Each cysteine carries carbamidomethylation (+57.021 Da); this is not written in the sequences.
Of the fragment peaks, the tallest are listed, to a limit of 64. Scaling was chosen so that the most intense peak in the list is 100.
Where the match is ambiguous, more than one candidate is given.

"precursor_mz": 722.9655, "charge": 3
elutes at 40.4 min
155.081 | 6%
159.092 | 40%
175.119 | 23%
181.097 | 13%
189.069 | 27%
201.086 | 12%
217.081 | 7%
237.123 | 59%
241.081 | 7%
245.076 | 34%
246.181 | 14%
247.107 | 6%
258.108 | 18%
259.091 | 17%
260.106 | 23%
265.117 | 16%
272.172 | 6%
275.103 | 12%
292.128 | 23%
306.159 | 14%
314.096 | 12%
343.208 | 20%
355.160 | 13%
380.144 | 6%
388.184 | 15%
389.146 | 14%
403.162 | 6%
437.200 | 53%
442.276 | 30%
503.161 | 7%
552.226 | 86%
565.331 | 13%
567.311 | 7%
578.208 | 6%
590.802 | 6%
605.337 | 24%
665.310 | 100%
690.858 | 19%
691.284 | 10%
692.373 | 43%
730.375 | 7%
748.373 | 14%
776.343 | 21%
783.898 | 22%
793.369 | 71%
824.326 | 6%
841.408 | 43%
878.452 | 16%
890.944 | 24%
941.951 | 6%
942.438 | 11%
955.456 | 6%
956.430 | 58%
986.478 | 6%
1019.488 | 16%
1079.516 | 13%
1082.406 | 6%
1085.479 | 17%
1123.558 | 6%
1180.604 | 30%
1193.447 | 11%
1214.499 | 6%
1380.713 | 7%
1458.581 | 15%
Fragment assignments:
* 175.119 = y1 +R
* 306.159 = y2 +M
* 437.200 = y3 +M
* 552.226 = y4 +D
* 665.310 = y5 +L
* 793.369 = y6 +Q
* 956.430 = y7 +Y
* 1085.479 = y8 +E
* 1458.581 = y11 +DEE
* 265.117 = b2 +TY
* 380.144 = b3 +D
* 824.326 = b7
* 1082.406 = b9 +EE
* 776.343 = y6-17
* 388.184 = y6-18^2
* 247.107 = b2-18
* 578.208 = b5-18
* 691.284 = b6-18
* 1193.447 = b10-18
* 237.123 = a2
* 217.081 = int(ES)
* 241.081 = int(EE-18)
* 245.076 = int(DE)
* 259.091 = int(EE)
* 292.128 = int(YQ)
* 503.161 = int(DEEE)
What it could be:
- TYDESIDEEEYQLDMMR - very high
PTMs: none
Chemical formula: C90H135N21O37S2
Matched intensity: 53%
Bonds covered: 12 of 16
From protein: Eukaryotic translation initiation factor 3 subunit H (NEZAVI_LOCUS480, A0A9P0H0U4)
Location: 64-80
Species: Nezara viridula
Neutral mass: 2165.875 Da
Stretches of unproven order: T1-Y2, E4-I6
Likely co-fragmented peptide: YPGAELVWAQEEHKNQGAWSYVAPR (4+), giving y2 272.172, y3 343.208, y4 442.276, y5 605.337, y6 692.373, b7 730.375, y7 878.452

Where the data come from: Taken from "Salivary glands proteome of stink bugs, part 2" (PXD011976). Derived from Nezara viridula. Sample details: material: salivary glands; sex and stage: mature female; extract: soluble protein extract, trypsin digest. Protease: trypsin. The instrument used was Q Exactive Plus.